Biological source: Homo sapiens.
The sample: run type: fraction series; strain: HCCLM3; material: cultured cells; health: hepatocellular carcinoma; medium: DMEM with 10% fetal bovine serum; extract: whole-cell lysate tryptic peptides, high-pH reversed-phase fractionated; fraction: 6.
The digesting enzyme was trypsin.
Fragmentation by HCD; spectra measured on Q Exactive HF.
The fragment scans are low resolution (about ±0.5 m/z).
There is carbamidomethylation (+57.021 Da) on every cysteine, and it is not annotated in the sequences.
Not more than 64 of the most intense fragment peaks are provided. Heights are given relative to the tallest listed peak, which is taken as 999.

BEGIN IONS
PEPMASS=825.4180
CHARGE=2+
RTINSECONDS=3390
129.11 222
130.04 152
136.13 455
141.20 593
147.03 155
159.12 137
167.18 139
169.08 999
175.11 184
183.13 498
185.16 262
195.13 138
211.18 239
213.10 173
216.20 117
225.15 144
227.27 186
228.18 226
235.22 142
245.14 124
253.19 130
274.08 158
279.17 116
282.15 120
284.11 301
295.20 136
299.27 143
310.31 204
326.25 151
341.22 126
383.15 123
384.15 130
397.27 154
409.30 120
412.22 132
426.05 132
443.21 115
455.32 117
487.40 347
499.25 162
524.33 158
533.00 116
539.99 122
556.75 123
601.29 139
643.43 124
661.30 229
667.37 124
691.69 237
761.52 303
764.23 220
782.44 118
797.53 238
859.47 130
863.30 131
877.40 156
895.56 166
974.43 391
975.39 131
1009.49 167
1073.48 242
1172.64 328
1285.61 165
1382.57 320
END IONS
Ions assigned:
- 147.03: y1
- 310.31: y2
- 409.30: y3
- 524.33: y4
- 661.30: y5
- 895.56: y7
- 1009.49: y8
- 1172.64: y9
- 1285.61: y10
- 1382.57: y11
- 169.08: b2
- 129.11: y1-H2O
- 877.40: y7-H2O
- 141.20: a2
- 643.43: y10(2+) or y5-H2O
- 136.13: immonium Y
Putative peptide: APVPLYNSFHDVYK
Match probability: 99%
Mods: none
Monoisotopic mass: 1648.8249 Da
Precursor mass error: -2.1 ppm
Matched intensity: 35%
Protein: Kynureninase (KYNU, Q16719)
Protein's organism: Homo sapiens
Neutral mass: 1648.821 Da
Residues whose order the peaks leave open: A1-P2, S8-F9